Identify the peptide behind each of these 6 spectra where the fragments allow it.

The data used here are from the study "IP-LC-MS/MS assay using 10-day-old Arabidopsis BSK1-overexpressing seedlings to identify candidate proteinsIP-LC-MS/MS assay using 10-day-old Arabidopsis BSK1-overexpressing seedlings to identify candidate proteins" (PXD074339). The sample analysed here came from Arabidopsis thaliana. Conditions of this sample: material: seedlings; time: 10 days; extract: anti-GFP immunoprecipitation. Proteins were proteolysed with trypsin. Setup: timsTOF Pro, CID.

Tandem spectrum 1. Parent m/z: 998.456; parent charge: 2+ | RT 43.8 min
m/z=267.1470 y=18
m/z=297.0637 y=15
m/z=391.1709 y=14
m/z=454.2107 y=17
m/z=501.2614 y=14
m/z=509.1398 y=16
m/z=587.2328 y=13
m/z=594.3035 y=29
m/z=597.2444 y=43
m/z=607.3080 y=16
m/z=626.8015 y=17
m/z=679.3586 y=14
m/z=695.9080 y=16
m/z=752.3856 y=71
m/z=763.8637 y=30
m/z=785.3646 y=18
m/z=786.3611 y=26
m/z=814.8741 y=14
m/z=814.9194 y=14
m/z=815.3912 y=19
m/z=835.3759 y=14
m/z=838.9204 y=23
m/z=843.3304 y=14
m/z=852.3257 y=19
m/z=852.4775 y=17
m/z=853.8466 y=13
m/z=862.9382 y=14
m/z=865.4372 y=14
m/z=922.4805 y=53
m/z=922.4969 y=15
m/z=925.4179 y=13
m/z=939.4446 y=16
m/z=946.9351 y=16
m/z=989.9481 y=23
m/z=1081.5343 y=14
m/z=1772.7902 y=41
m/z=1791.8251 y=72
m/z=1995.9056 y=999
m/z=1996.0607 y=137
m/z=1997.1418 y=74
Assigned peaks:
mz,ion
594.30,y6
752.39,y8 +GT
922.48,y10 +GL
607.31,y13++ +SGF
786.36,y17++
814.87,y18++ +G
1791.83,y19 +Y
597.24,b6
852.33,b9-H2O
989.95,parent-NH3++
1995.91,parent
Plausible peptides:
- FGYGGN(+0.98)GESGFGLGTGGYAAR, 0.85
- something unlisted, 0.15
Mods: deamidation on N6
Elemental formula: C88H122N24O30

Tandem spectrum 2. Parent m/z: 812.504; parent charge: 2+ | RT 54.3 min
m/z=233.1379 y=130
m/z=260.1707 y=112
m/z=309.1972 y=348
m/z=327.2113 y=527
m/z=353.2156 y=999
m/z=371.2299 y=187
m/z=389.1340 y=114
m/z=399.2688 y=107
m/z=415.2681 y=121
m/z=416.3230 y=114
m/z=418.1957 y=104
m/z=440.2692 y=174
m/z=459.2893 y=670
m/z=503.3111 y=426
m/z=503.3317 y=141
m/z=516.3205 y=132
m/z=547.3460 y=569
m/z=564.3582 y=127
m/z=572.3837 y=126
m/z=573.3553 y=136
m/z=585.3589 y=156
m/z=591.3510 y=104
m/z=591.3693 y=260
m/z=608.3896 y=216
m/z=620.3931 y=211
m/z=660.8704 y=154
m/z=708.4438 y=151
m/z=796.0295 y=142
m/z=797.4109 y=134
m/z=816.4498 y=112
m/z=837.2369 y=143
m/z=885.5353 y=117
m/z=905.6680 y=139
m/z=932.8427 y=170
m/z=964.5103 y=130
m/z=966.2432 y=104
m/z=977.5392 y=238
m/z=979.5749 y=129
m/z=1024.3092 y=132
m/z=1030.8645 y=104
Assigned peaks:
mz,ion
503.33,y4
547.35,b5
399.27,y3-NH3
Plausible peptides:
- RPPVPLYPKASLKR picked at isotope +2, 0.50
- something unlisted, 0.50

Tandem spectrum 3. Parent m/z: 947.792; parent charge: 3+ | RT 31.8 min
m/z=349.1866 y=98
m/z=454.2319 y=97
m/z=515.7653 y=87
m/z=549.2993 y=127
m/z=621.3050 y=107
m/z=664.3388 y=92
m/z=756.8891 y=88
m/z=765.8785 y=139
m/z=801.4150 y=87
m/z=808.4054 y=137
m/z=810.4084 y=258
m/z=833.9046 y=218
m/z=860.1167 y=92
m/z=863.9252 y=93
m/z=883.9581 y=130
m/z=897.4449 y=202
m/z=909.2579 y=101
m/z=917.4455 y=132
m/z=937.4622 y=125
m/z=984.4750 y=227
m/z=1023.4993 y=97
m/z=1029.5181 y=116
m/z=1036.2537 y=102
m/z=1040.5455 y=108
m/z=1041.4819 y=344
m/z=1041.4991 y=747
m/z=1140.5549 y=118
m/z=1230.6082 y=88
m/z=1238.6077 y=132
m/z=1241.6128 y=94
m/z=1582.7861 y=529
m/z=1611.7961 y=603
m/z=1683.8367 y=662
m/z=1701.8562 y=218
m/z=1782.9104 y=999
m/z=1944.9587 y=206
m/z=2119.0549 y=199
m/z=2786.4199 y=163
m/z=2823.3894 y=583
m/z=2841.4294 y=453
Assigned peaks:
mz,ion
349.19,y3 +SSR
549.30,y5 +SI
810.41,y8 +SSS
897.44,y9 +S
984.48,y10 +S
1041.48,y11 +G
1140.55,y12 +V
1241.61,y13 +T
621.31,y13++
1611.80,y17
801.42,b7
1029.52,b9 +N(+0.98)I
1230.61,b11 +SN
664.34,b12++ +P
1701.86,b16
1944.96,b19 +VGS
2119.05,b21 +SS
1023.50,y11-H2O
1582.79,b15-H2O
1683.84,b16-H2O
1782.91,b17-H2O
1238.61,b25-NH3++
Plausible peptides:
- RITAMNNN(+0.98)ISNPTTATVGSSSSSSISSR, 0.50
- RITAMNNNISN(+0.98)PTTATVGSSSSSSISSR, 0.25
- something unlisted, 0.25
Same sequence; the site is what is uncertain.

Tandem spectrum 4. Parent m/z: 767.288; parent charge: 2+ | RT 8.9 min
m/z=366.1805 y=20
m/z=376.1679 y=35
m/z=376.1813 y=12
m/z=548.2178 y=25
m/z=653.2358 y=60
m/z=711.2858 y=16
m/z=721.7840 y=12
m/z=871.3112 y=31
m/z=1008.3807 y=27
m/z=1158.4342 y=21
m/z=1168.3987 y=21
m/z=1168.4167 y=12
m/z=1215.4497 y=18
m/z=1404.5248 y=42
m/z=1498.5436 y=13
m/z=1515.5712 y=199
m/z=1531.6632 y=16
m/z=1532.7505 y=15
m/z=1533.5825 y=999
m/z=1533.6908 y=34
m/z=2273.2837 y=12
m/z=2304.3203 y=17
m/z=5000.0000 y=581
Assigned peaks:
mz,ion
376.17,y2 +YH(+57.02)
548.22,y4 +GD
711.29,y5 +Y
871.31,y6 +C(+57.02)
1008.38,y7 +H
1168.40,y8 +C(+57.02)
653.24,y9++ +H
1404.52,y10 +V
366.18,b3 +EVH
1158.43,b9
1533.58,parent
Plausible peptides:
- EVHC(+57.02)HC(+57.02)YGDYH(+57.02), 0.40
- something unlisted, 0.60

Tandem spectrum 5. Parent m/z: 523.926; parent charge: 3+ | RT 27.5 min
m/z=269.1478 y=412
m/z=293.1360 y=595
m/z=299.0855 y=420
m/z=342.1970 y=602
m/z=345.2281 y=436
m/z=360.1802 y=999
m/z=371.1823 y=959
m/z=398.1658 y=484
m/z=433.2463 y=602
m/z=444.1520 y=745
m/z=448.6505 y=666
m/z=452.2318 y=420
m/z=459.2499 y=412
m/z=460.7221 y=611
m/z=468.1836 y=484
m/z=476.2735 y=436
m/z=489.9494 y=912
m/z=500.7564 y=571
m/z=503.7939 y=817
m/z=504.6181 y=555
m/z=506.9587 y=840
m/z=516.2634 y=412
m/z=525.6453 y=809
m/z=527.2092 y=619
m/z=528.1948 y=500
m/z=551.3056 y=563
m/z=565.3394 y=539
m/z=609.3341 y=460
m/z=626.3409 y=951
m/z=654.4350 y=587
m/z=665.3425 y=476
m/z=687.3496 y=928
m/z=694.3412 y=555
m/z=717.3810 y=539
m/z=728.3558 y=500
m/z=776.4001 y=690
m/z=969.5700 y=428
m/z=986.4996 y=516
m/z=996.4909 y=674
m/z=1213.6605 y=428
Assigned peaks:
mz,ion
345.23,y3 +VAR
626.34,y6 +SGH
986.50,y9 +C(+57.02)SI
728.36,y13-NH3++
Plausible peptides:
- PVC(+57.02)NIC(+57.02)SISGHVAR, 0.35
- something unlisted, 0.65

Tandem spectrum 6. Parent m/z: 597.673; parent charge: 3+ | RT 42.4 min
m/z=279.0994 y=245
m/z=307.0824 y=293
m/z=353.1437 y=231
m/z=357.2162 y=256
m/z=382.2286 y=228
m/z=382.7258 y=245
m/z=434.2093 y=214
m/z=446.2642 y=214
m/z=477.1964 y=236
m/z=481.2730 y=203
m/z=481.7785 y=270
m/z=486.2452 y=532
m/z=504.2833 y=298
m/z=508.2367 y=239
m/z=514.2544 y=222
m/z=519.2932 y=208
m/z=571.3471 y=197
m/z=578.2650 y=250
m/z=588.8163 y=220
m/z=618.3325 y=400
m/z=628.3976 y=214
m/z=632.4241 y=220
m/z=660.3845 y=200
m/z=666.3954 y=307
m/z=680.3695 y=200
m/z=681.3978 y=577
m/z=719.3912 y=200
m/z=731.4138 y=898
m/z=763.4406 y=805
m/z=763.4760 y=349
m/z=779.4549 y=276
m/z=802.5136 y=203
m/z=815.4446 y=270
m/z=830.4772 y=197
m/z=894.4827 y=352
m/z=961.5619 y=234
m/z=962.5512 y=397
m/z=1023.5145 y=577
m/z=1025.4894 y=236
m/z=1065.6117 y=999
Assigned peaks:
mz,ion
666.40,y5
763.44,y6 +P
382.23,y6++
481.27,y8++ +PT
731.41,b6
830.48,b7 +V
Plausible peptides:
- LK(+57.02)VFEGVPTPYDKIK, 0.20
- (+57.02)-LKVFEGVPTPYDKIK, 0.15
- LKVFE(+57.02)GVPTPYDKIK, 0.05
- something unlisted, 0.60
Same sequence; the site is what is uncertain.